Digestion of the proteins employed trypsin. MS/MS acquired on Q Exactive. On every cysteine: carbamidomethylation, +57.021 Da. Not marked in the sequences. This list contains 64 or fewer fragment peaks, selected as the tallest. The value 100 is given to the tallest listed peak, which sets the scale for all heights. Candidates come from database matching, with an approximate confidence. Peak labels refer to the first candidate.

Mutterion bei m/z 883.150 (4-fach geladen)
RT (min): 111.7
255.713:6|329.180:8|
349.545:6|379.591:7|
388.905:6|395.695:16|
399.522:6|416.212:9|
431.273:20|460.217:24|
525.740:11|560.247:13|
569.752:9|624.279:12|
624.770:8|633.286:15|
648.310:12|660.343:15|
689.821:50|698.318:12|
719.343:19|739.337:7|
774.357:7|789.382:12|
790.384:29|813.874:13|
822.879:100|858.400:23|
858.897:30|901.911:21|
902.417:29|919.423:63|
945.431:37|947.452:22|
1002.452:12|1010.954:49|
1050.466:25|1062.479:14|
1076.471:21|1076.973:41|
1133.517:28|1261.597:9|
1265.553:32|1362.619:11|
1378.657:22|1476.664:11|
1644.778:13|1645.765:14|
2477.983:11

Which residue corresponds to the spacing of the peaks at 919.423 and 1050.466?
A gap of 131.043 fits methionine (M), residue mass 131.040.

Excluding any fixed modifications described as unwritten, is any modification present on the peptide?
No modifications to list.

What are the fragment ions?
| m/z | ion |
|---|---|
| 431.273 | y3+ +QRK |
| 660.343 | y6+ +GGD |
| 789.382 | y7+ +E |
| 947.452 | y9+ +SA |
| 1062.479 | y10+ +D |
| 1133.517 | y11+ +A |
| 1362.619 | y13+ +TQ |
| 1476.664 | y14+ +N |
| 774.357 | y15++ +A |
| 1644.778 | y16+ +P |
| 822.879 | y16++ |
| 858.400 | y17++ +A |
| 901.911 | y18++ +S |
| 945.431 | y19++ +S |
| 1010.954 | y20++ +M |
| 1076.471 | y21++ +M |
| 648.310 | b5+ |
| 719.343 | b6+ +A |
| 790.384 | b7+ +A |
| 395.695 | b7++ |
| 919.423 | b8+ +E |
| 460.217 | b8++ |
| 1050.466 | b9+ +M |
| 525.740 | b9++ |
| 1265.553 | b11+ +SQ |
| 633.286 | b11++ |
| 1378.657 | b12+ +L |
| 689.821 | b12++ |
| 813.874 | y16-H2O++ |
| 1002.452 | y20-NH3++ |
| 560.247 | b4-NH3+ |
| 624.279 | b11-H2O++ |
| 624.770 | b11-NH3++ |
| 329.180 | internal SQL |
| 858.897 | y17++ isotope |
| 902.417 | y18++ isotope |
| 1076.973 | y21++ isotope |

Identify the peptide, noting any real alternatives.
  RYEQAAAEMSQLMMSSAPANTQADSAEGGDQRK - 0.99